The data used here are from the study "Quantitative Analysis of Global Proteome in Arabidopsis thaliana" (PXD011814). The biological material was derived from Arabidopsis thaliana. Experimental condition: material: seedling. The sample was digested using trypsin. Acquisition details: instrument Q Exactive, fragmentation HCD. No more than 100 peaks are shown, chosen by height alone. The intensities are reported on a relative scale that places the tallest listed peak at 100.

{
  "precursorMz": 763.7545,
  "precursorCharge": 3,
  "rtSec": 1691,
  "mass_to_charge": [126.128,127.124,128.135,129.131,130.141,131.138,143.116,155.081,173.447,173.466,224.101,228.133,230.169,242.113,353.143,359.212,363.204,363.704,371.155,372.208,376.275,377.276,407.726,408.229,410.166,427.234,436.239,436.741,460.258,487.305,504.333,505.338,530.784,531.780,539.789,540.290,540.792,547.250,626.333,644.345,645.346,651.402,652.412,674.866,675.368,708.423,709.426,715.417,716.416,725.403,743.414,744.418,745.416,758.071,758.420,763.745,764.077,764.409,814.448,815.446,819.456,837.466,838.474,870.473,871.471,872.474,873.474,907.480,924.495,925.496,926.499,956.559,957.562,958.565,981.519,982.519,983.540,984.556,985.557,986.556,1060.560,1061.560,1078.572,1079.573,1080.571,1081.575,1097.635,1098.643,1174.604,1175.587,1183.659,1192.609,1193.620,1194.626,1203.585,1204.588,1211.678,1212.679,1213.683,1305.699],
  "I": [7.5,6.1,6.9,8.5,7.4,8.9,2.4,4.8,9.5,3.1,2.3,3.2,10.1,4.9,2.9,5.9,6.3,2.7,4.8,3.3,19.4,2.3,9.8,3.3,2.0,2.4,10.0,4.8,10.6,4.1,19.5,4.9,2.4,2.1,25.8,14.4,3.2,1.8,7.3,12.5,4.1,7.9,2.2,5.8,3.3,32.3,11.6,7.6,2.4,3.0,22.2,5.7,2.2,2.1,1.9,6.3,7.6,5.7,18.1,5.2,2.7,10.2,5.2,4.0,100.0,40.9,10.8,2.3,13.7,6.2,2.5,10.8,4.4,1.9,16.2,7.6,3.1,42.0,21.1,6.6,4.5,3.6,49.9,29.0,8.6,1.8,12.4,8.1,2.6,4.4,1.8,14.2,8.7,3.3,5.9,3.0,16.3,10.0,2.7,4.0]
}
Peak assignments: 376.275 -> y1 +K[+229.1629] | 504.333 -> y2 +Q | 651.402 -> y3 +F | 708.423 -> y4 +G | 837.466 -> y5 +E | 924.495 -> y6 +S | 981.519 -> y7 +G | 1078.572 -> y8 +P | 539.789 -> y8++ | 1192.609 -> y9 +N | 1305.699 -> y10 +I | 359.212 -> b1 +[+229.1629]-E | 460.258 -> b2 +T | 644.345 -> b4 +PS | 743.414 -> b5 +V | 814.448 -> b6 +A | 871.471 -> b7 +G | 984.556 -> b8 +I | 1097.635 -> b9 +I | 1211.678 -> b10 +N | 487.305 -> y2-NH3 | 819.456 -> y5-H2O | 1060.560 -> y8-H2O | 530.784 -> y8-H2O++ | 1174.604 -> y9-H2O | 1175.587 -> y9-NH3 | 626.333 -> b4-H2O | 725.403 -> b5-H2O | 715.417 -> a5 | 956.559 -> a8 | 758.071 -> precursor-NH3+++ | 155.081 -> int PG | 224.101 -> int PGS-H2O | 228.133 -> int IN | 242.113 -> int PGS | 371.155 -> int PGSE | 230.169 -> intact tag | 126.128 -> tag reporter | 127.124 -> tag reporter | 128.135 -> tag reporter | 129.131 -> tag reporter | 130.141 -> tag reporter | 131.138 -> tag reporter | 377.276 -> y1 isotope | 505.338 -> y2 isotope | 540.290 -> y8++ isotope | 540.792 -> y8++ 2nd isotope | 645.346 -> b4 isotope | 709.426 -> y4 isotope | 716.416 -> a5 isotope | 744.418 -> b5 isotope | 745.416 -> b5 2nd isotope | 815.446 -> b6 isotope | 838.474 -> y5 isotope | 872.474 -> b7 isotope | 873.474 -> b7 2nd isotope | 925.496 -> y6 isotope | 926.499 -> y6 2nd isotope | 957.562 -> a8 isotope | 958.565 -> a8 2nd isotope | 982.519 -> y7 isotope | 985.557 -> b8 isotope | 986.556 -> b8 2nd isotope | 1061.560 -> y8-H2O isotope | 1079.573 -> y8 isotope | 1080.571 -> y8 2nd isotope | 1081.575 -> y8 3rd isotope | 1098.643 -> b9 isotope | 1193.620 -> y9 isotope | 1194.626 -> y9 2nd isotope | 1212.679 -> b10 isotope | 1213.683 -> b10 2nd isotope
Plausible peptides:
- [+229.1629]-ETPSVAGIINPGSEGFQK[+229.1629] (99%)
Modifications: a TMT 6/10/11-plex tag on the N-terminus and a TMT 6/10/11-plex tag on K18; Error: -0.1 ppm; Intensity explained: 87%; Bonds covered: 16 of 17; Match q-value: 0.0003; Residues the ladder does not order: P3-S4